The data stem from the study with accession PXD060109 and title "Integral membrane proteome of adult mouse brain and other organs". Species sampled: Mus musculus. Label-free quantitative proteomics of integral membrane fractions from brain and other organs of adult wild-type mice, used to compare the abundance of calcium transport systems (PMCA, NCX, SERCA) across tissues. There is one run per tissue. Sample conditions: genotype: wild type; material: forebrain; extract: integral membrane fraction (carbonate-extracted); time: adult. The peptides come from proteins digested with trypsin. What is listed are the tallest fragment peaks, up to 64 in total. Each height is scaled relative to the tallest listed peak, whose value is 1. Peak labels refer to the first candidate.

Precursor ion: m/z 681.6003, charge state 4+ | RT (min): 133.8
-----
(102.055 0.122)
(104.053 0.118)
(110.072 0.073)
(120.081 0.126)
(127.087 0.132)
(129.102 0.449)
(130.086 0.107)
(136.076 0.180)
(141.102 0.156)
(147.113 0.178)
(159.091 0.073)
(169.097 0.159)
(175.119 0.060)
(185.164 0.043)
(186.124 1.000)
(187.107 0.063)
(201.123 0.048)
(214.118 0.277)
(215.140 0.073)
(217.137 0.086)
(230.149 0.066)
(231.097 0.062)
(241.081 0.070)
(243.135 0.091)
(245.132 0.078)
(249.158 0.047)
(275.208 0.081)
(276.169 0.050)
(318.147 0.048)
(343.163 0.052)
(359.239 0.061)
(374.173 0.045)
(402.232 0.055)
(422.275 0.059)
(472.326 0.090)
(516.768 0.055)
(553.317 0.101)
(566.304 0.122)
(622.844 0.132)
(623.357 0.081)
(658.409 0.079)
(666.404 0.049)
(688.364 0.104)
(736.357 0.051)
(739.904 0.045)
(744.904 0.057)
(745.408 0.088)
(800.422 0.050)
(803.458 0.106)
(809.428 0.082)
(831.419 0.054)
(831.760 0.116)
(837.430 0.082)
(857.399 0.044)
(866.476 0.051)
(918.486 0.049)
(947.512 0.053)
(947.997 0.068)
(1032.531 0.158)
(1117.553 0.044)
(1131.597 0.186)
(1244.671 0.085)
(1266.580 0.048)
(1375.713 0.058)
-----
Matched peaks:
147.113	y1 +K
275.208	y2 +K
422.275	y3 +F
553.317	y4 +M
666.404	y5 +L
803.458	y6 +H
402.232	y6²⁺
918.486	y7 +D
1032.531	y8 +N
516.768	y8²⁺
1131.597	y9 +V
566.304	y9²⁺
1244.671	y10 +I
622.844	y10²⁺
1375.713	y11 +M
688.364	y11²⁺
744.904	y12²⁺ +L
809.428	y13²⁺ +E
837.430	y20³⁺
214.118	b2 +NV
343.163	b3 +E
129.102	y1-H2O
130.086	y1-NH3
800.422	y13-H2O²⁺
186.124	a2
215.140	internal IE-CO
217.137	internal LM-CO
230.149	internal TK
231.097	internal ET
243.135	internal IE
245.132	internal LM
276.169	internal FK
374.173	internal ELM
102.055	Imm-E
104.053	Imm-M
110.072	Imm-H
120.081	Imm-F
136.076	Imm-Y
745.408	y12²⁺ iso1
First choice: NVEEETKYIELMIVNDHLMFKK, 0.99
Molecular formula: C122H195N29O37S2
Explained intensity: 74%
Cleavages seen: 15 of 21
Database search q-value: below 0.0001
Protein's organism: Mus musculus
Neutral mass: 2722.372 Da